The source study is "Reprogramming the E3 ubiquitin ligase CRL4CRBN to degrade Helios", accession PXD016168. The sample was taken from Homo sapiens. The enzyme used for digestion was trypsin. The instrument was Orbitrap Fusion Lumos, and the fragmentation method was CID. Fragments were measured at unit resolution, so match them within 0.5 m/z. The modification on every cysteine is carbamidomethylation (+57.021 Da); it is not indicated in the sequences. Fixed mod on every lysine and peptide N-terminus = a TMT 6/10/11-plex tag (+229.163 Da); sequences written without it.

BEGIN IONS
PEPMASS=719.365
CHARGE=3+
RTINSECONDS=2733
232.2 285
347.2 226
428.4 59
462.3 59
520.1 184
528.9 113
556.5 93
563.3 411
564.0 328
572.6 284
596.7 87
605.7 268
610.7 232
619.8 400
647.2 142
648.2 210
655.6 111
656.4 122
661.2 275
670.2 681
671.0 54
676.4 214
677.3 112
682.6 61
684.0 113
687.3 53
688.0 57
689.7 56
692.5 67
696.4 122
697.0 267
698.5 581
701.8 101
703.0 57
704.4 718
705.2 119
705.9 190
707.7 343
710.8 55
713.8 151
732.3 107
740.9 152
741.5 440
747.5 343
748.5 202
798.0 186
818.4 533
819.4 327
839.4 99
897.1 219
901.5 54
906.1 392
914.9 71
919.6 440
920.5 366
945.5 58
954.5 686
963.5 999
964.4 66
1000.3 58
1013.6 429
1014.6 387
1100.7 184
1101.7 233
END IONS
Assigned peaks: y2 = 232.2 | y3 = 347.2 | b2 = 428.4 | y4 = 462.3 | y10-18^2+ = 520.1 | y10^2+ = 528.9 | b3 = 556.5 | y5 = 563.3 | y11^2+ = 572.6 | b10^2+ = 619.8 | b4 = 655.6 | b11^2+ = 670.2 | y6 = 676.4 | y6 iso1 = 677.3 | b12-18^2+ = 696.4 | prec-18^3+ = 713.8 | b13^2+ = 740.9 | y7 = 747.5 | y7 iso1 = 748.5 | y8 = 818.4 | y8 iso1 = 819.4 | y9-18 = 901.5 | y9 = 919.6 | b8 = 1013.6 | b9 = 1100.7
ID: VVQVS[Formyl]AGDSHTAALTDDGR
Confidence: 55%
Other candidates: VVQVSAGDS[Formyl]HTAALTDDGR - 10%
Measured neutral mass: 2155.073 Da